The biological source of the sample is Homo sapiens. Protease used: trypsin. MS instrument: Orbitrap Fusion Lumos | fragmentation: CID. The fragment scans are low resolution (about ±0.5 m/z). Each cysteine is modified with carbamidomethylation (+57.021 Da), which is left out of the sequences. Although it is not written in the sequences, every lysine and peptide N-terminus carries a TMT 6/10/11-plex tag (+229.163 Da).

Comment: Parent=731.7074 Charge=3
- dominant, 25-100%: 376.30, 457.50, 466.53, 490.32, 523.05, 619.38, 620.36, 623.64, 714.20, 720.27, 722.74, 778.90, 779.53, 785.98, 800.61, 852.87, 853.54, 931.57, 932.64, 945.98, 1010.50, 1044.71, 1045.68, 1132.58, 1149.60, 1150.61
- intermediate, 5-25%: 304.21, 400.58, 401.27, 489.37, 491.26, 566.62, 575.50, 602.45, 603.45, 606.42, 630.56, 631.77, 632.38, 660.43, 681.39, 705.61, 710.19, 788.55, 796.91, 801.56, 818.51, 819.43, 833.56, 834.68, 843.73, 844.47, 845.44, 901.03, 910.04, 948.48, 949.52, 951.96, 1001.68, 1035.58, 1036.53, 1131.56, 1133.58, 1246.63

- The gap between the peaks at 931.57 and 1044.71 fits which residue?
  The gap is 113.14, which matches leucine or isoleucine (L/I), residue mass 113.08.

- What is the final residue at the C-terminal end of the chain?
  The residue is arginine (R).

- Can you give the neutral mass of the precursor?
  The neutral mass is 2192.100 Da, from (m/z − 1.00728) × 3.

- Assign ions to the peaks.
  304.21 y2
490.32 y3
619.38 y4
833.56 y6
948.48 y7
1035.58 y8
1149.60 y9
575.50 y9++
631.77 y10++
602.45 b3
818.51 b5
931.57 b6
1044.71 b7
623.64 b9++
852.87 b13++
1131.56 y9-H2O
843.73 b13-H2O++
491.26 y3 M+1
603.45 b3 M+1
620.36 y4 M+1
834.68 y6 M+1
932.64 b6 M+1

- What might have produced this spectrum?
  LVCESLINSDTLEWER - very strong, 99%

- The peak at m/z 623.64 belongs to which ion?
  Ion b9++ is the peak at m/z 623.64: the first 9 residues (LVCESLINS), charge 2+.

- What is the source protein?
  Mediator of RNA polymerase II transcription subunit 23 (MED23, Q9ULK4), residues 96 to 111.

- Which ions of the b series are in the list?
  b3, b5, b6, b7, b9 and b13.